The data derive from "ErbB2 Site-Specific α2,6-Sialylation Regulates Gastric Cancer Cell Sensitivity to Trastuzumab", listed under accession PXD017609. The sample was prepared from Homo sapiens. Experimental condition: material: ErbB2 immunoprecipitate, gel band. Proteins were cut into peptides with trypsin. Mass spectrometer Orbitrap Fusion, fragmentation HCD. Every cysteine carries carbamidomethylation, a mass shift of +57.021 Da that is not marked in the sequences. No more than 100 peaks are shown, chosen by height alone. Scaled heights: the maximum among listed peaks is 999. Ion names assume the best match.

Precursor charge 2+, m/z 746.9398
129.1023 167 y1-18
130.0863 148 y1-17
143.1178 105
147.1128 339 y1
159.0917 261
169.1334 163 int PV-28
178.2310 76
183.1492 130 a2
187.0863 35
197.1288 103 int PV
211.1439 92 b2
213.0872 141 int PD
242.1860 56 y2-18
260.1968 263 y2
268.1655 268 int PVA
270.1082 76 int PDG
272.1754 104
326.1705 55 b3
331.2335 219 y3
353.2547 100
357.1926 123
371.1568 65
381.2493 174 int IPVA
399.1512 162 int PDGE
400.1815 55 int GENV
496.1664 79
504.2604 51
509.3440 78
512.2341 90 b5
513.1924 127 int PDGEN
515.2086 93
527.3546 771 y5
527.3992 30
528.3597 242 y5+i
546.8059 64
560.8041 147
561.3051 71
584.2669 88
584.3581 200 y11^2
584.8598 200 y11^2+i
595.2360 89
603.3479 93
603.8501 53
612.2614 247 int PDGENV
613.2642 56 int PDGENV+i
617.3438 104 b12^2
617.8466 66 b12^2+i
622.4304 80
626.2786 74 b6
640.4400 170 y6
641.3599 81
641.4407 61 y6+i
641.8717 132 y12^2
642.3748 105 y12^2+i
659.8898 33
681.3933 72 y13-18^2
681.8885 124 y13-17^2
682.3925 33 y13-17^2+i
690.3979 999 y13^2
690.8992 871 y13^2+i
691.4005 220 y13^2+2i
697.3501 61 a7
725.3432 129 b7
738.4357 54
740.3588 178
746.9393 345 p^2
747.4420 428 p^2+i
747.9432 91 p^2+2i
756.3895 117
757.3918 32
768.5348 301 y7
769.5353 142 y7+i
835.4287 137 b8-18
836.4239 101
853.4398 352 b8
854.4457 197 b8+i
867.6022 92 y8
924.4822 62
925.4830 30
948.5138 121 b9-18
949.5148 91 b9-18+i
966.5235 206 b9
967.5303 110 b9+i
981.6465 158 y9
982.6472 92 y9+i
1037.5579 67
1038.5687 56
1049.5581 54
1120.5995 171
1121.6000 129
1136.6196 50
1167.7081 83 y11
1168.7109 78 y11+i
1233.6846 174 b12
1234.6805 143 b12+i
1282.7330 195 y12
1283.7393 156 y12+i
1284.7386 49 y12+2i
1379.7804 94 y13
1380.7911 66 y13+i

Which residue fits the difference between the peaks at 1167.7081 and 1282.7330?
Between the peaks lies a gap of 115.0249, matching aspartate (D), for which the residue mass is 115.0269.

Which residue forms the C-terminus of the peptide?
K = lysine.

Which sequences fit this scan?
IPDGENVKIPVAIK (0.99)

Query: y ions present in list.
y1, y2, y3, y5, y6, y7, y8, y9, y11, y12 and y13.

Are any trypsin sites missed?
1 found, after K8.